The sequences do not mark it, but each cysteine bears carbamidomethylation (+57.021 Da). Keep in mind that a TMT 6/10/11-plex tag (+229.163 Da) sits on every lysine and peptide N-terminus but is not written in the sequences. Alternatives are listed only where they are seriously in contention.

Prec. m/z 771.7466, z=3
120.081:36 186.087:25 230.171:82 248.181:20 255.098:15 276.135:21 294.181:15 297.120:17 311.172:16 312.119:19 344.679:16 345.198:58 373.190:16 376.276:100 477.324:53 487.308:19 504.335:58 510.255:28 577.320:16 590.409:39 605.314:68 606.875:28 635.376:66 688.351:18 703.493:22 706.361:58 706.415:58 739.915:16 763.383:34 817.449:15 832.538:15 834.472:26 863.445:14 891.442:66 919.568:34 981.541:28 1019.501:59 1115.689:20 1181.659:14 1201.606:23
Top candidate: DPYTGQQISLFQAMQK
Probability: 99%
Other contenders: none
PTMs: only the fixed ones
Elemental formula: C98[13C]8H167N23[15N]2O30S
Calculated monoisotopic mass: 2312.2240 Da
Precursor error: -2.6 ppm
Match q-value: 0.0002
Observed mass: 2312.218 Da
Order not fixed by the main ion series: P2-Y3, S9-L10
Ion assignments:
- 120.081: immonium F
- 186.087: GQ internal
- 230.171: whole tag
- 276.135: FQ internal
- 345.198: b1+
- 376.276: y1+
- 487.308: y2-NH3+
- 504.335: y2+
- 577.320: a3+
- 605.314: b3+
- 635.376: y3+
- 688.351: b4-H2O+
- 706.361: b4+
- 706.415: y4+
- 763.383: b5+
- 817.449: y5-NH3+
- 834.472: y5+
- 863.445: a6+
- 891.442: b6+
- 981.541: y6+
- 1019.501: b7+
- 1181.659: y8+
- 1201.606: b9-H2O+

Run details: The sample material stems from Homo sapiens. Experimental condition: material: lung tissue; clinical group: never-smoker lung adenocarcinoma without EGFR or ALK alteration; extract: tryptic peptides, high-pH reversed-phase fraction, global proteome; fraction: 1. Digestion: trypsin. Instrument used: Q Exactive. Fragmentation used: HCD.